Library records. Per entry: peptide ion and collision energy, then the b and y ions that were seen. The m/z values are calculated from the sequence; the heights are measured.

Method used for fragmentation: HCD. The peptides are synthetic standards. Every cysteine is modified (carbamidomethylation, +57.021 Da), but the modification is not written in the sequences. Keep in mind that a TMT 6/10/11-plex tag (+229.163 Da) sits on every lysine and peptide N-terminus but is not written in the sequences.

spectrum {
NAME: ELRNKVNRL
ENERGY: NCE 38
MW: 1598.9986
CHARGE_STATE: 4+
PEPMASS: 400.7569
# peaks
132.10|400 (y1) / 288.20|400 (y2) / 314.70|1500 (b3++) / 359.21|10000 (b1) / 367.24|1600 (b5+++) / 371.72|700 (b4++) / 376.91|9102 (y7+++) / 400.26|1100 (b6+++) /
402.25|2300 (y3) / 414.60|4299 (y8+++) / 429.79|1600 (y5++) / 438.27|3899 (b7+++) / 472.30|2700 (b2) / 486.81|3101 (y6++) / 501.31|2300 (y4) / 656.91|100 (b7++) /
742.44|200 (b4)
}

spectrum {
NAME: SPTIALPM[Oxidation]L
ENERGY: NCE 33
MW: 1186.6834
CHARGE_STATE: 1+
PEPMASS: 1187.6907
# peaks
279.14|200 (y2) / 317.20|1600 (b1) / 376.19|1801 (y3) / 489.27|300 (y4) / 515.30|1300 (b3) / 628.39|3201 (b4) / 699.42|10000 (b5) / 812.51|8799 (b6) /
871.50|100 (y8) / 909.56|200 (b7) / 1056.60|100 (b8)
}

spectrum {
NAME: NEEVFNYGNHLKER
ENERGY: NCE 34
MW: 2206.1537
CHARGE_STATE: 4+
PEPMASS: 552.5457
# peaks
175.12|1100 (y1) / 304.16|200 (y2) / 344.21|1000 (b1) / 387.76|400 (y4++) / 415.90|400 (y8+++) / 453.92|200 (y9+++) / 456.28|800 (y5++) / 473.26|3601 (b2) /
502.94|300 (y10+++) / 513.31|700 (y6++) / 541.82|5098 (y7++) / 602.30|10000 (b3) / 623.35|4800 (y8++) / 661.42|200 (y3) / 678.35|100 (b13+++) / 680.37|6401 (y9++) /
701.37|6001 (b4) / 753.90|4099 (y10++) / 774.50|200 (y4) / 803.44|300 (y11++) / 848.44|1000 (b5) / 962.48|600 (b6)
}

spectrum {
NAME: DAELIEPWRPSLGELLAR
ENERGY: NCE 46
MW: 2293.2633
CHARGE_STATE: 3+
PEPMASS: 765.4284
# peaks
175.12|5601 (y1) / 246.16|700 (y2) / 345.20|3201 (b1) / 359.24|400 (y3) / 416.23|2000 (b2) / 472.32|1400 (y4) / 545.28|10000 (b3) / 601.37|200 (y5) /
658.36|7402 (b4) / 670.36|200 (b9++) / 697.90|900 (y12++) / 771.45|2600 (b5) / 847.46|300 (b13++) / 858.50|400 (y8) / 875.50|200 (y15++) / 900.49|2000 (b6) /
911.98|1000 (b14++) / 955.56|3201 (y9)
}